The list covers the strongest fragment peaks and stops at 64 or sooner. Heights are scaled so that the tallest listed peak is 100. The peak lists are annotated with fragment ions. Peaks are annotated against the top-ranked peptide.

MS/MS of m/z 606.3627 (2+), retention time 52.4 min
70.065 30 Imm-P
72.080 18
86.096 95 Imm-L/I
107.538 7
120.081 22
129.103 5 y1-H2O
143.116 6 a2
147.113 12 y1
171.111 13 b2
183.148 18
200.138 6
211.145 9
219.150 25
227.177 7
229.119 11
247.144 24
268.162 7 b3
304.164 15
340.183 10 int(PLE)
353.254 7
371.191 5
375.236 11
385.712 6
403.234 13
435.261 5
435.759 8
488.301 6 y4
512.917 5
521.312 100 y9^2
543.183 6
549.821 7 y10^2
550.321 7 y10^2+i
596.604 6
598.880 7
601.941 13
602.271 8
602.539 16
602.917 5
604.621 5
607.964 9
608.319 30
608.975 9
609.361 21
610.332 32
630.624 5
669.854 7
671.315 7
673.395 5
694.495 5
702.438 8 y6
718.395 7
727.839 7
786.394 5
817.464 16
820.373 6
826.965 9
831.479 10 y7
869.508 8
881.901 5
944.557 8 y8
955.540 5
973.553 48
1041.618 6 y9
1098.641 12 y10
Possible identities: {"IGPLETILLDK": 0.99}
Mods: none
Precursor error: -5.3 ppm
Share of listed intensity explained: 39%
Backbone bonds with an ion: 7 of 10
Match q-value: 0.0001
Measured neutral mass: 1210.711 Da

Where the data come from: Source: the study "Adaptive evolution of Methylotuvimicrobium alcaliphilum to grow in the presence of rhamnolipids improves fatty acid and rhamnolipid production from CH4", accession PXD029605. The biological source of the sample is Methylotuvimicrobium alcaliphilum 20Z. Experimental condition: material: cells; medium: Pi medium with methane. Protease for the digest: trypsin. Spectra from 6550 iFunnel Q-TOF LC/MS.